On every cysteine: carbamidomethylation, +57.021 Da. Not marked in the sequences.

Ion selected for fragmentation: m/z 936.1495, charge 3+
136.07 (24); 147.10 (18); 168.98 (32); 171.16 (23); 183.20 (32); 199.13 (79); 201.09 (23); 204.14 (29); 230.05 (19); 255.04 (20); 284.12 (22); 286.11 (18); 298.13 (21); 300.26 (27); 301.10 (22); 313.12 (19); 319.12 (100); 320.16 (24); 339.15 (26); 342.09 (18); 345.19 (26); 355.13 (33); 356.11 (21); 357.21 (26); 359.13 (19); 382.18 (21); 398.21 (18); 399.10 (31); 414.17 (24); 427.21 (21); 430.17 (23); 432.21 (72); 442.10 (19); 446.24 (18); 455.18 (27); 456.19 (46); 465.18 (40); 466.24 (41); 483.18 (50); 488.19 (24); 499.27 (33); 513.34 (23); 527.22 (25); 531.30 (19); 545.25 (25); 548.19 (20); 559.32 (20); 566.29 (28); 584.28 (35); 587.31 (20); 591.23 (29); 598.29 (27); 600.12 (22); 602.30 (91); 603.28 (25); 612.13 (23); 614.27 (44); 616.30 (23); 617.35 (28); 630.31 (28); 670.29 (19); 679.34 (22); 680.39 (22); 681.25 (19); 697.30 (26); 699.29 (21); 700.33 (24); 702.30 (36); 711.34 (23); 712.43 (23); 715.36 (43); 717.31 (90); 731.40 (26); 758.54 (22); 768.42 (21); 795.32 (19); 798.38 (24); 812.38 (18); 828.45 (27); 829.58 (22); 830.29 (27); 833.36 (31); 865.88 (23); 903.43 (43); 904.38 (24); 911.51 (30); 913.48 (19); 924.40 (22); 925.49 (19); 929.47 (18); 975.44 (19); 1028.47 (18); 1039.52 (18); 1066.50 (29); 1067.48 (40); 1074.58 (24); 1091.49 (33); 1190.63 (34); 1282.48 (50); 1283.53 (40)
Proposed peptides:
- VVVTGMGAITPIGNTLSEYWDGLLN(deam)GK (0.99)
Mass error: +0.3 ppm
Matched intensity: 41%
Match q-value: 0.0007
Protein match: 3-oxoacyl-[acyl-carrier-protein] synthase 2 (Tery_0451, Q119B4)
Protein's organism: Trichodesmium erythraeum
Precursor neutral mass: 2805.427 Da
Order not shown by the fragments: G7-A8, P11-L16, S17-E18
Peaks accounted for: 136.07 (Imm-Y), 147.10 (y1), 171.16 (a2), 199.13 (b2), 204.14 (y2), 298.13 (b3), 319.12 (y3), 359.13 (y7^2), 399.10 (b4), 414.17 (y4-H2O), 432.21 (y4), 456.19 (b5), 545.25 (y5), 559.32 (a6), 584.28 (y6-H2O), 587.31 (b6), 602.30 (y6), 603.28 (y6 isotope), 616.30 (a7), 697.30 (b8-H2O or b15-H2O^2), 699.29 (y7-H2O), 700.33 (y7-NH3), 715.36 (b8), 717.31 (y7), 828.45 (b9), 903.43 (y8), 904.38 (y8 isotope), 911.51 (b10-H2O), 929.47 (b10), 1066.50 (y9), 1282.48 (y11), 1283.53 (y11 isotope)

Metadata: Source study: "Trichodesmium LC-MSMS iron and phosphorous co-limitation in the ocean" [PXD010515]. In terms of species, the sample is from Trichodesmium erythraeum IMS101. Sample conditions: strain: IMS101. Digestion was done with trypsin. Acquisition instrument: Orbitrap Fusion. Fragment m/z values are accurate only to about 0.5.